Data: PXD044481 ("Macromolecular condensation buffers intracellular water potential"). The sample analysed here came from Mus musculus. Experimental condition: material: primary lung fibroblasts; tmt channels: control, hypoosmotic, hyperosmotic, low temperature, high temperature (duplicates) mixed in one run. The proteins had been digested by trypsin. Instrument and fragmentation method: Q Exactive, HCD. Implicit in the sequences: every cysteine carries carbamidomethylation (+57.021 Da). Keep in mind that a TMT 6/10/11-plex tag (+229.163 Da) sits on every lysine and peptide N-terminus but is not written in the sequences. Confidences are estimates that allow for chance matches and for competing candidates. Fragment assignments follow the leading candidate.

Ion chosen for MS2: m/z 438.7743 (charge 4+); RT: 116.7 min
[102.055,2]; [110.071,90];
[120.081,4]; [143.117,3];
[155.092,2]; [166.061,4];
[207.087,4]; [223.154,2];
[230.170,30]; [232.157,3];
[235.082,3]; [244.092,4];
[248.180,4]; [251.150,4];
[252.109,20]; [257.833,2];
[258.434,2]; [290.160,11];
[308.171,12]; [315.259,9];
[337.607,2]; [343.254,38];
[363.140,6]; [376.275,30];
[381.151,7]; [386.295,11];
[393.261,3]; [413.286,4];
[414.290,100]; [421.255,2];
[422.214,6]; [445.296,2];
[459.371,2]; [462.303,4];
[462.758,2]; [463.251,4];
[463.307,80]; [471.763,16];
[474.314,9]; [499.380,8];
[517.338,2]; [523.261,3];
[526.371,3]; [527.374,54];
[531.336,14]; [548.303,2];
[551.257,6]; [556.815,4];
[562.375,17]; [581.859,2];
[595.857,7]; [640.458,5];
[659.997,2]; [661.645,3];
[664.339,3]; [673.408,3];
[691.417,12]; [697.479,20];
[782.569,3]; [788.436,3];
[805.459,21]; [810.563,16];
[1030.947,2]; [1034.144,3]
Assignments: b2 = 414.290; H immonium = 110.071; y2 = 463.307; b3 = 527.374; b1 = 343.254; whole tag = 230.170; y1 = 376.275; y5 = 805.459; b5 = 697.479; int HN = 252.109; y3 = 562.375; b6 = 810.563; y6^2+ = 471.763; b8^2+ = 531.336; int GIH = 308.171; y4 = 691.417; a2 = 386.295; a1 = 315.259; b7^2+ = 474.314; a3 = 499.380; b9^2+ = 595.857; int HNE = 381.151; int HNE-H2O = 363.140; int GIHN = 422.214; b4 = 640.458; y6-NH3^2+ = 463.251; int NE = 244.092; int IH = 251.150; y8^2+ = 556.815; a6 = 782.569; y2^2+ = 232.157; y5-NH3 = 788.436; y4-H2O = 673.408; int LGIH = 421.255; y6-H2O^2+ = 462.758; y8-NH3^2+ = 548.303; y2-H2O^2+ = 223.154; y2-H2O = 445.296; E immonium = 102.055
First choice: LAILGIHNEVSK, probability 0.99
Formula: C74[13C]8H140N18[15N]2O21
Calculated mass: 1751.0711 Da
Error: -1.7 ppm
Intensity explained: 89%
Cleavages seen: 11 of 11
Protein match: Alpha-actinin-1 (Actn1, Q7TPR4)